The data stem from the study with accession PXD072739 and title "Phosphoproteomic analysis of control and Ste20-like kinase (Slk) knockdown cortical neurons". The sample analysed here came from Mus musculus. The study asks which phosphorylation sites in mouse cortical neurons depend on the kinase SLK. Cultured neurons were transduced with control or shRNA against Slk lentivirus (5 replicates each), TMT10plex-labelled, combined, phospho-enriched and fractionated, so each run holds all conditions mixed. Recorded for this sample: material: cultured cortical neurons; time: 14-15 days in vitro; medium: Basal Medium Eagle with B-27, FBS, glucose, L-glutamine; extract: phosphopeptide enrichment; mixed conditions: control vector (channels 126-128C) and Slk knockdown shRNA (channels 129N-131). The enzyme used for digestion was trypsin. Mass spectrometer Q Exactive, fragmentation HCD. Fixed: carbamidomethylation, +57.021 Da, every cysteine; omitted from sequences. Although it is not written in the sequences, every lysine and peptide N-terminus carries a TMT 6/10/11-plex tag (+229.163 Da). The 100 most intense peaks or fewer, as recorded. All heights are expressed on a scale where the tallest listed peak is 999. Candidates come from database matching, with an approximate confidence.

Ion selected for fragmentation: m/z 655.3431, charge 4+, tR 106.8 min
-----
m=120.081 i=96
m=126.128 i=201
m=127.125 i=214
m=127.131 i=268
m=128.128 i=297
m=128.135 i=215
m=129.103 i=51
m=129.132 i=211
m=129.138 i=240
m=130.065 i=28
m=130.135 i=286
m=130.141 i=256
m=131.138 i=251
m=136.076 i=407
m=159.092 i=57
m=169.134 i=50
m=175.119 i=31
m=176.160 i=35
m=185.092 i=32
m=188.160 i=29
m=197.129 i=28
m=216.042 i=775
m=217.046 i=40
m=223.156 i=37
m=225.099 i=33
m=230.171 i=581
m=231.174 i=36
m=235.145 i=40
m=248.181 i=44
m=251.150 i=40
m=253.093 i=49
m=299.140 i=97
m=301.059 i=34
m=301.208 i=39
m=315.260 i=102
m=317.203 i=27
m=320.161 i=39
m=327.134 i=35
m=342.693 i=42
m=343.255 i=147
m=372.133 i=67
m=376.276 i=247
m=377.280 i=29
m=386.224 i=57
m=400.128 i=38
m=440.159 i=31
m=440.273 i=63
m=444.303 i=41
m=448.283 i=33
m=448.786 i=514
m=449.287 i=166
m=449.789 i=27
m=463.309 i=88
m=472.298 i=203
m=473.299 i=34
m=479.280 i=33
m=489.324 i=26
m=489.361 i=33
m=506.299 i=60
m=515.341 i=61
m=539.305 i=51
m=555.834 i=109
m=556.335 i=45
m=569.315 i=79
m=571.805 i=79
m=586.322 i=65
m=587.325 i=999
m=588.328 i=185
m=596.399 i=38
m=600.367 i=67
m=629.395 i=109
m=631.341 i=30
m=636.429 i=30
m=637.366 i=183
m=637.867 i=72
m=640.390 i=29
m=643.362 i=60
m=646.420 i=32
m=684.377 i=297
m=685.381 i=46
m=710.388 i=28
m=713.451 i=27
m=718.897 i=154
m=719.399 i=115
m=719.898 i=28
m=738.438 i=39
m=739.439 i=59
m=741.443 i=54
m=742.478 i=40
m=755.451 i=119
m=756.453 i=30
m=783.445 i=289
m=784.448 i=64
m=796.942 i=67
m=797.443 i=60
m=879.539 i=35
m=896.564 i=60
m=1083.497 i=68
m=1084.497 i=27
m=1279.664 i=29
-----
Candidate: IEDPVY[Phospho]GVYYVDHINRK
Reliability: 99%
Other candidates: n/a
Monoisotopic mass: 2617.3347 Da
Cleavages seen: 14 of 16
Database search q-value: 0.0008
Protein's organism: Mus musculus
Measured neutral mass: 2617.343 Da
Marked peaks: 587.33 b3; 216.04 Imm-Y(ph); 230.17 cleaved tag; 448.79 y5++; 136.08 Imm-Y; 128.13 reporter ion; 684.38 b4; 783.45 b5; 130.14 reporter ion; 127.13 reporter ion; 130.14 reporter ion; 131.14 reporter ion; 376.28 y1; 129.14 reporter ion; 128.14 reporter ion; 127.13 reporter ion; 129.13 reporter ion; 472.30 b2; 126.13 reporter ion; 588.33 b3 iso1; 637.37 y8++; 449.29 y5++ iso1; 718.90 y9++; 343.26 b1; 755.45 a5; 719.40 y9++ iso1; 629.40 y3-NH3; 555.83 y7++; 315.26 a1; 299.14 internal-YY-CO; 569.32 b3-H2O; 637.87 y8++ iso1; 1083.50 b7; 796.94 y11++; 784.45 b5 iso1; 440.27 y5-NH3++; 506.30 y6++; 797.44 y11++ iso1; 896.56 y5; 169.13 internal-PV-CO; 253.09 internal-DH; 685.38 b4 iso1; 556.34 y7++ iso1; 444.30 a2; 742.48 y4-NH3; 217.05 Imm-Y(ph) iso1; 251.15 internal-HI; 320.16 internal-GVY; 400.13 internal-VY[Phospho]G; 223.16 internal-HI-CO; 231.17 cleaved tag iso1; 879.54 y5-NH3; 327.13 internal-YY; 301.06 internal-Y[Phospho]G; 473.30 b2 iso1; 225.10 internal-DH-CO; 646.42 y3; 440.16 internal-PVY[Phospho]; 756.45 a5 iso1; 377.28 y1 iso1; 719.90 y9++ iso2; 710.39 y9-NH3++; 197.13 internal-PV; 1084.50 b7 iso1; 449.79 y5++ iso2